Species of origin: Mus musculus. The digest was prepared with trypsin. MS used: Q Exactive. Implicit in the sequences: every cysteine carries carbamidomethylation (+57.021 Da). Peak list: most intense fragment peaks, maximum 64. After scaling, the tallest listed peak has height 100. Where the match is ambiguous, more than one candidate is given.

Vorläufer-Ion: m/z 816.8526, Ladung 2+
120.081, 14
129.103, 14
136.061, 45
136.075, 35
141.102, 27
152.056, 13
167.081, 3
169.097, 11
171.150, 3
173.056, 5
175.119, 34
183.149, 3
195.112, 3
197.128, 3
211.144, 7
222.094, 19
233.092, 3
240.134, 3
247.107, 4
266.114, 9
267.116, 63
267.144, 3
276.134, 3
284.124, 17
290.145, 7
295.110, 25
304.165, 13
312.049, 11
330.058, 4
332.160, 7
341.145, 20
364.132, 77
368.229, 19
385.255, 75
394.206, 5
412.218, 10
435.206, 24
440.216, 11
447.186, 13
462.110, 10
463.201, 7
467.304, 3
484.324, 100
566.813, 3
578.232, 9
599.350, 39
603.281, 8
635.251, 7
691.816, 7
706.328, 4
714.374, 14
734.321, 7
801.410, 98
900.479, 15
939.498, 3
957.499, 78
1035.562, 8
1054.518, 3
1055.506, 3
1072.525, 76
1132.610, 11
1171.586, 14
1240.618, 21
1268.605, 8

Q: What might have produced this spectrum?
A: MYS(+79.97)VDGVSDDVPIR
ID confidence: very high, 99%

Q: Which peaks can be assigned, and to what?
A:
ion	m/z
immonium Y	136.075
internal-DG	173.056
y1	175.119
internal-PI-CO	183.149
internal-VP	197.128
internal-PI	211.144
a2	267.116
b2	295.110
b3-H3PO4	364.132
y3-NH3	368.229
y3	385.255
b3	462.110
b4-H3PO4	463.201
y4	484.324
b5-H3PO4	578.232
y5	599.350
b6-H3PO4	635.251
y6	714.374
b7-H3PO4	734.321
y7	801.410
y8	900.479
y9	957.499
y10-H2O	1054.518
y10-NH3	1055.506
y10	1072.525
y11	1171.586
y12-H3PO4	1240.618

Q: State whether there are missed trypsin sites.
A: No, none.